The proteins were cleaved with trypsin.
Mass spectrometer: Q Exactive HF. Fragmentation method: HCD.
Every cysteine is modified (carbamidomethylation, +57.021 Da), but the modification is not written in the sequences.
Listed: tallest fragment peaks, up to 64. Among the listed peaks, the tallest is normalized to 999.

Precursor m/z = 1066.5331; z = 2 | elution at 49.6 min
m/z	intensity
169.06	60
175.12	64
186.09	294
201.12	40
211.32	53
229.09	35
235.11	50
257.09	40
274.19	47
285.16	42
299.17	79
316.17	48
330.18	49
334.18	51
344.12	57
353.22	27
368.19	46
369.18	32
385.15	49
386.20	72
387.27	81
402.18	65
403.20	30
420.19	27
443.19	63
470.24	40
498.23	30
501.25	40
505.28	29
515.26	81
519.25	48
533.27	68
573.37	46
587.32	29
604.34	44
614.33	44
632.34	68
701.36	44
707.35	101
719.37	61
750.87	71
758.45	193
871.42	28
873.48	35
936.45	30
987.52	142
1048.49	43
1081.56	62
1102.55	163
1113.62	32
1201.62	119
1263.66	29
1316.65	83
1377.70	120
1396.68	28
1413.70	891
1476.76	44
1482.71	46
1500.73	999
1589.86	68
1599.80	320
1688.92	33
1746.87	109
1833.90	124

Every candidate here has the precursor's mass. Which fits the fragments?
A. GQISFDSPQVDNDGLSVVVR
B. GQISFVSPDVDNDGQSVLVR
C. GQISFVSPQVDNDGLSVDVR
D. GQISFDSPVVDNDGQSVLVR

GQISFVSPDVDNDGQSVLVR, option B.

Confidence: 0.99
Assigned peaks:
175.12: y1
274.19: y2
387.27: y3
573.37: y5
758.45: y7
873.48: y8
987.52: y9
1102.55: y10
1201.62: y11
1316.65: y12
1413.70: y13
707.35: y13²⁺
1500.73: y14
750.87: y14²⁺
1599.80: y15
1746.87: y16
1833.90: y17
186.09: b2
299.17: b3
386.20: b4
533.27: b5
632.34: b6
719.37: b7
1396.68: y13-NH3
1482.71: y14-H2O
169.06: b2-NH3
368.19: b4-H2O
369.18: b4-NH3
515.26: b5-H2O
614.33: b6-H2O
701.36: b7-H2O
505.28: a5
604.34: a6
201.12: internal-IS
235.11: internal-SF
316.17: internal-SFV-H2O
334.18: internal-SFV